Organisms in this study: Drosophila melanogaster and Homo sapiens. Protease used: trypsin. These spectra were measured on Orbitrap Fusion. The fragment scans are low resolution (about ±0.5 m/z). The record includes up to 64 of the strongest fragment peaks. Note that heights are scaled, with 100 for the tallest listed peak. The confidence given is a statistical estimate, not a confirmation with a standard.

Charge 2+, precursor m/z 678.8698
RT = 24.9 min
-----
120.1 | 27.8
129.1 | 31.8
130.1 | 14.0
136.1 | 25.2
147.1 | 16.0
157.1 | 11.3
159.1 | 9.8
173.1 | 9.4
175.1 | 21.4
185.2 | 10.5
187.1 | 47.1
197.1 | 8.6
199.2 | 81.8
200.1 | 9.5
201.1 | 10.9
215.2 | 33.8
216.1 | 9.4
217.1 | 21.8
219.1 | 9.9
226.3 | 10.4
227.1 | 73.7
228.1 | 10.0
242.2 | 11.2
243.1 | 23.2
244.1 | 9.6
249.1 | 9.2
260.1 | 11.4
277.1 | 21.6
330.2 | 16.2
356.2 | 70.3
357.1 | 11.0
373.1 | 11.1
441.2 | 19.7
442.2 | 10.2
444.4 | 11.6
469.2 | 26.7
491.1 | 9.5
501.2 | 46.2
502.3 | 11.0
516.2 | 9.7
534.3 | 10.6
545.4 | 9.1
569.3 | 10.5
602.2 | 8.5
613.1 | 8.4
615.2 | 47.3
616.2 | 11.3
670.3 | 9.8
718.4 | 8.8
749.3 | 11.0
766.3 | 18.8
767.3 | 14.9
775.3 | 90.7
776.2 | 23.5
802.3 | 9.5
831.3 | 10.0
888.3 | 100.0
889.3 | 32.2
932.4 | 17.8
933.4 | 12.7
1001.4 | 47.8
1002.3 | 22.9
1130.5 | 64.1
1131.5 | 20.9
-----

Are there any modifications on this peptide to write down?
Yes, the peptide has carbamidomethylation on C6.

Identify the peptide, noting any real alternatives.
LLEILC[Carbamidomethyl]NPTQR
Confidence in the match: high
Other possibilities: nothing close

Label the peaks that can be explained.
888.3: y7
775.3: y6
199.2: a2
227.1: b2
356.2: b3
1130.5: y9
1001.4: y8
615.2: y5
501.2: y4
889.3: y7 isotope
469.2: b4
776.2: y6 isotope
1002.3: y8 isotope
175.1: y1
1131.5: y9 isotope
441.2: a4
157.1: y1-H2O
616.2: y5 isotope
502.3: y4 isotope
357.1: b3 isotope

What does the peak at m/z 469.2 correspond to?
You are looking at b4 at m/z 469.2, which corresponds to the first 4 residues (LLEI), charge 1+.